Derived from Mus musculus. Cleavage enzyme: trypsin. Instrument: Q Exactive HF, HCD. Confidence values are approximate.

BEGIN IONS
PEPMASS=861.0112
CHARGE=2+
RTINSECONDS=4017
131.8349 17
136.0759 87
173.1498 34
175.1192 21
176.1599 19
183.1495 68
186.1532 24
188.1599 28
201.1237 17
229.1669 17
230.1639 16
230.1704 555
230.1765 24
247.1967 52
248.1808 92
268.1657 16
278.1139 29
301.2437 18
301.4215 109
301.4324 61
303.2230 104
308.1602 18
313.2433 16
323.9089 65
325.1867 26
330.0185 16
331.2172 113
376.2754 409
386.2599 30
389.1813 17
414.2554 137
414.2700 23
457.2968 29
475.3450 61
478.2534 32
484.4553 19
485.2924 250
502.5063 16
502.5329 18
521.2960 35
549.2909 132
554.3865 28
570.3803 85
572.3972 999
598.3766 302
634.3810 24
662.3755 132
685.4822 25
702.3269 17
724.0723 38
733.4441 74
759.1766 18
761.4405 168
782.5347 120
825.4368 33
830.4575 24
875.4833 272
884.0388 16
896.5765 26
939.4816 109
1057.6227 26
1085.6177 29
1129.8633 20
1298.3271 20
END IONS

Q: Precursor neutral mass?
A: 1720.008 Da, which is the difference m/z − 1.00728 multiplied by 2.

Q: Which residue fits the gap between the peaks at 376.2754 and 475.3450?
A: The peaks are 99.0696 apart, matching valine (V) with residue mass 99.0684.

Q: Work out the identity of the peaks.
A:
y1 +K[TMT6plex] 376.2754
y2 +V 475.3450
y3 +P 572.3972
y4 +I 685.4822
y5 +P 782.5347
y6 +N 896.5765
b1 +[TMT6plex]-T 331.2172
b2 +M[Oxidation] 478.2534
b3 +A 549.2909
b4 +L 662.3755
b5 +Y 825.4368
b6 +N 939.4816
y3-H2O 554.3865
b2-CH4SO 414.2554
b3-CH4SO 485.2924
b4-CH4SO 598.3766
b5-CH4SO 761.4405
b6-CH4SO 875.4833
b8-CH4SO 1085.6177
a1 303.2230
a3 521.2960
a4 634.3810
int YN 278.1139
int NPI 325.1867
immonium Y 136.0759
whole tag 230.1704

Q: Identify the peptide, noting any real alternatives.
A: [TMT6plex]-TM[Oxidation]ALYNPIPVK[TMT6plex]
Confidence: secure, 99%

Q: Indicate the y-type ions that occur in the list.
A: y1, y2, y3, y4, y5 and y6.

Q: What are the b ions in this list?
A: b1, b2, b3, b4, b5 and b6.

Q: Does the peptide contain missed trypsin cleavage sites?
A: Count: 0.